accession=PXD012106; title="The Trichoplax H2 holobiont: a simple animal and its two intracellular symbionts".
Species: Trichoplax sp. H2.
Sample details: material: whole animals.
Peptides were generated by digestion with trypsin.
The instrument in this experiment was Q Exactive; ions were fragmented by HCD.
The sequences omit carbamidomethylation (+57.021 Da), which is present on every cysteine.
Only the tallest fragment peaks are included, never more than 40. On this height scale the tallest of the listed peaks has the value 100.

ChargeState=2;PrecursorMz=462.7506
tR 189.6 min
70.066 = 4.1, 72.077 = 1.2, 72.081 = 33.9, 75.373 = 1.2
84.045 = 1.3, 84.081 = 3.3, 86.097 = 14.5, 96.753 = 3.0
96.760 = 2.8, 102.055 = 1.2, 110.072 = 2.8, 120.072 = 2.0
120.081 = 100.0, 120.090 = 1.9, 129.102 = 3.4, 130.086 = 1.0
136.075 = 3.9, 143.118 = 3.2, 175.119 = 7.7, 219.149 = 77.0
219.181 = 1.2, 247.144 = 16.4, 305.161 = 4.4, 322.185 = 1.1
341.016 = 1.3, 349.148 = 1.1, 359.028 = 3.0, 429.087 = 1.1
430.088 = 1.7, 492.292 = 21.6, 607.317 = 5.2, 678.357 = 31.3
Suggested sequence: FVADGIFR
Match confidence: high
PTMs: none; Formula: C44H65N11O11; Calculated monoisotopic mass: 923.4865 Da; Error: +0.2 ppm; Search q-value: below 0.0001; Observed mass: 923.487 Da; Order not shown by the fragments: F1-V2, G5-I6
Interpreted peaks:
| m/z | ion |
|---|---|
| 72.081 | imm V |
| 86.097 | imm L/I |
| 120.081 | imm F |
| 175.119 | y1 |
| 219.149 | a2 |
| 247.144 | b2 |
| 305.161 | y2-NH3 |
| 322.185 | y2 |
| 492.292 | y4 |
| 607.317 | y5 |
| 678.357 | y6 |